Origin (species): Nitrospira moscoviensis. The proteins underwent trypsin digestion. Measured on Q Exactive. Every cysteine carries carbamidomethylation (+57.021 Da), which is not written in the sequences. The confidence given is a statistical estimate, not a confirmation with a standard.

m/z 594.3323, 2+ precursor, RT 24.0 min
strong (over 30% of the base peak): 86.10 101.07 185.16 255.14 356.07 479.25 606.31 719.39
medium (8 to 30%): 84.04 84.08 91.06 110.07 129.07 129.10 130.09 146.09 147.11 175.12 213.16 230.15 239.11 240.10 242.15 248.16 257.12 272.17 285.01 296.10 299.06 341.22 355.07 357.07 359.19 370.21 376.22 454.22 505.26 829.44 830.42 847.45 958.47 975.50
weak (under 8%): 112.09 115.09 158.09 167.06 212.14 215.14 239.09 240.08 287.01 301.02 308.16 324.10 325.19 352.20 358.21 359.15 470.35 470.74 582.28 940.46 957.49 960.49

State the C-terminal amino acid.
K = lysine.

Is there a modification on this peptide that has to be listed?
No, there is none to report.

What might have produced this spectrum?
- VIQQITEQTK (prob. 99%)

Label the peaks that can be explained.
- a2, 185.16
- imm. L/I, 86.10
- imm. Q, 101.07
- y5, 606.31
- y8-H2O++, 479.25
- y6, 719.39
- b2, 213.16
- imm. E-H2O, 84.04
- y7, 847.45
- y1-H2O, 129.10
- y4, 505.26
- y1, 147.11
- y2, 248.16
- internal-IQ, 242.15
- internal-QQ, 257.12
- y3, 376.22
- y7-NH3, 830.42
- y8-NH3, 958.47
- y3-NH3, 359.19
- imm. K-NH3, 84.08
- y1-NH3, 130.09
- y8, 975.50
- y7-H2O, 829.44
- b3, 341.22
- internal-IQQ, 370.21
- y2-H2O, 230.15
- internal-TEQ, 359.15
- y3-H2O, 358.21
- y8-H2O, 957.49
- internal-IT, 215.14

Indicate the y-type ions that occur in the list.
y1, y2, y3, y4, y5, y6, y7 and y8.

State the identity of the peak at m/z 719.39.
The ion y6 accounts for m/z 719.39: the last 6 residues (ITEQTK), charge 1+.

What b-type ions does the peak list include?
b2 and b3.